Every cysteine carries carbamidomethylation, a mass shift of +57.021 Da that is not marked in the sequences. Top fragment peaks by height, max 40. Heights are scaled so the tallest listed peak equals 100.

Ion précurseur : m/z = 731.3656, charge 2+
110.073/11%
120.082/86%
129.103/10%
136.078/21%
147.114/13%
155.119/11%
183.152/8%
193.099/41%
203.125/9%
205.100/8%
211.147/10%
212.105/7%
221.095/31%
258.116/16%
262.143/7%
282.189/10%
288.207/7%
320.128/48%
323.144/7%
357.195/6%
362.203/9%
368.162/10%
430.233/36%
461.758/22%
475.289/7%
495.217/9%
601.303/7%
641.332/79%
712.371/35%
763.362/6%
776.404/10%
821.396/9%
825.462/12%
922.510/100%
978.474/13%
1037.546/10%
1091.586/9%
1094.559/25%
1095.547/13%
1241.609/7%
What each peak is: y1 147.114, y2 262.143, y4 430.233, y6 641.332, y7 712.371, y8 825.462, y9 922.510, y9²⁺ 461.758, y10 1037.546, y11 1094.559, b2 221.095, b3 368.162, b8 821.396, y1-H2O 129.103, a2 193.099, int PL-CO 183.152, int FG 205.100, int PL 211.147, int PN 212.105, int FGD 320.128, imm. F 120.082, imm. Y 136.078
What it could be:
1. GYFGDPLAPNPADK 0.99
Modified residues: none
Chemical formula: C67H96N16O21
Error: +15.8 ppm
Intensity explained: 79%
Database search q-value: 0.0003
Source protein: Laminin subunit gamma-2 (LAMC2, Q13753)
Position in protein: 556-569
Taxon: Homo sapiens
Observed mass: 1460.717 Da
Termini: one end was not made by the enzyme
Residues the ladder does not order: G1-Y2, P9-N10, P11-A12

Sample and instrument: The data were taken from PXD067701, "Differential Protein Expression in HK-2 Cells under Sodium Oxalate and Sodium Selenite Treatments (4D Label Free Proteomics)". The sample derives from Homo sapiens. Experimental condition: strain: HK-2; material: cells; treatment: sodium oxalate. Protein cleavage by trypsin. These are HCD spectra acquired on Q Exactive.